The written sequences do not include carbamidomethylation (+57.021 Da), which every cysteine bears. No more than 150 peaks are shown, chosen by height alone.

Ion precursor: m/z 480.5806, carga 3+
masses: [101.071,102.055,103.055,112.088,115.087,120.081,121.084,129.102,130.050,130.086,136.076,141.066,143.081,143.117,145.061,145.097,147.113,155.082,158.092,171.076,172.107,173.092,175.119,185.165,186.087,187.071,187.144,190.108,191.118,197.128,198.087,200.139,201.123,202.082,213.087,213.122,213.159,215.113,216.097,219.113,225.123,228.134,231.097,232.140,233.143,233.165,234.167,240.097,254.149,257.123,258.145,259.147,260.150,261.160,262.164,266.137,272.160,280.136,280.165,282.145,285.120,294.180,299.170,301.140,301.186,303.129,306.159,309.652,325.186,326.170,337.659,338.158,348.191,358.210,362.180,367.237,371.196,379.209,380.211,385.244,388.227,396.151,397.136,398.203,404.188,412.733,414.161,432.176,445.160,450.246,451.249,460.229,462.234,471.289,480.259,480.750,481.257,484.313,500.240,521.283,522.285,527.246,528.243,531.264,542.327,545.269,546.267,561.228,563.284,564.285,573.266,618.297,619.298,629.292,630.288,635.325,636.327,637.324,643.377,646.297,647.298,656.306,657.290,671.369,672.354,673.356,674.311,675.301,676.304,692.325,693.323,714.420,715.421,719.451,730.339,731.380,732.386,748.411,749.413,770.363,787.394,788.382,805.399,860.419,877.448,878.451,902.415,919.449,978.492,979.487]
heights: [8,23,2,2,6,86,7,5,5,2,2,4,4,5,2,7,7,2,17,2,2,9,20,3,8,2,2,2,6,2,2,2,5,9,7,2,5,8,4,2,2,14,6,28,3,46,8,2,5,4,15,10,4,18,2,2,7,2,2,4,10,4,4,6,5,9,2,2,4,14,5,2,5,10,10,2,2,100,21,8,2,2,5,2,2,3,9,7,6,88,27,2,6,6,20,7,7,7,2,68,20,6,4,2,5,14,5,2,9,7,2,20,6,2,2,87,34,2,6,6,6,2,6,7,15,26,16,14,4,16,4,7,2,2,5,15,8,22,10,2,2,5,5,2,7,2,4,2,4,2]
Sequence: FLSNTELNAAFGR (0.99)
Elemental formula: C64H98N18O20
Calculated mass: 1438.7205 Da
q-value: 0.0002
Observed mass: 1438.720 Da
What each peak is: y1 (175.119); y2 (232.140); y3 (379.209); y3++ (190.108); y4 (450.246); y5 (521.283); y6 (635.325); y7 (748.411); y8 (877.448); y9 (978.492); b2 (261.160); b3 (348.191); b4 (462.234); b5 (563.284); b6 (692.325); b8 (919.449); y1-NH3 (158.092); y2-NH3 (215.113); y3-NH3 (362.180); y6-NH3 (618.297); y6-NH3++ (309.652); y7-NH3 (731.380); y8-NH3 (860.419); b5-H2O (545.269); b6-H2O (674.311); b6-NH3 (675.301); b7-H2O (787.394); b7-NH3 (788.382); a2 (233.165); int. AA-CO (115.087); int. AA (143.081); int. NA (186.087); int. AF-CO (191.118); int. NT-H2O (198.087); int. LN-CO (200.139); int. LS (201.123); int. SN (202.082); int. TE-H2O (213.087); int. NT (216.097); int. AF (219.113); int. LN (228.134); int. TE (231.097); int. NAA (257.123); int. SNT-H2O (285.120); int. LNA (299.170); int. SNT (303.129); imm. E (102.055); imm. R-NH3 (112.088); imm. F (120.081); imm. F isotope (121.084); y2 isotope (233.143); a2 isotope (234.167); b2 isotope (262.164); y3 isotope (380.211); y4 isotope (451.249); y5 isotope (522.285); b5-H2O isotope (546.267); b5 isotope (564.285); y6-NH3 isotope (619.298); y6 isotope (636.327); y6 2nd isotope (637.324); b6-NH3 isotope (676.304); b6 isotope (693.323); y7-NH3 isotope (732.386); y7 isotope (749.413); y8 isotope (878.451); y9 isotope (979.487)

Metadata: Protein cleavage by trypsin. Precursors were fragmented using HCD; instrument: Q Exactive.